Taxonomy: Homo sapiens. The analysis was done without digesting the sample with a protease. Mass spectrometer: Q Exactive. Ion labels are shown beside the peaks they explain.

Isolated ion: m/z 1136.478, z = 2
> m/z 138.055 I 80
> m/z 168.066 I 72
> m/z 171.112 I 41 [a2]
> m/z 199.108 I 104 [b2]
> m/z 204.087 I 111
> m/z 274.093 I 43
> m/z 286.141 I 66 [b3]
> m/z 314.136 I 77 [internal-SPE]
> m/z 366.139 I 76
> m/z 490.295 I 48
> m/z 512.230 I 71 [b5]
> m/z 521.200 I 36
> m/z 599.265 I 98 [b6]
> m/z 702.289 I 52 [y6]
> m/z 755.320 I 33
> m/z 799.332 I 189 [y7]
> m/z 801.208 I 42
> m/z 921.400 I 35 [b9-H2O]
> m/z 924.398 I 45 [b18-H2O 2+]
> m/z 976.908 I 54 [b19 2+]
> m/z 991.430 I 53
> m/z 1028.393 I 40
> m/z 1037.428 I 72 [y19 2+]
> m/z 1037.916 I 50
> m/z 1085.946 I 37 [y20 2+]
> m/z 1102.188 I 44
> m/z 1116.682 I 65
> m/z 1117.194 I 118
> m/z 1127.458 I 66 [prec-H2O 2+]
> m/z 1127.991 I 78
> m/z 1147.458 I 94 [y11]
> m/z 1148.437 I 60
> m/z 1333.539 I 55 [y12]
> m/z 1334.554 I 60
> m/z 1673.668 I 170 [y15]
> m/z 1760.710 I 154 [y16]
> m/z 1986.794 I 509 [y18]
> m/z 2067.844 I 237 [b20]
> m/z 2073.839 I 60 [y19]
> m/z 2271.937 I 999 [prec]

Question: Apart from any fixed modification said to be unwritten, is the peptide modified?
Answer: No.

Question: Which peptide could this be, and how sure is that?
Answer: TPSPESPDQWSSSSPHSASDW, probability 0.99

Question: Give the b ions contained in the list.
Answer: b2, b3, b5, b6, b19 and b20.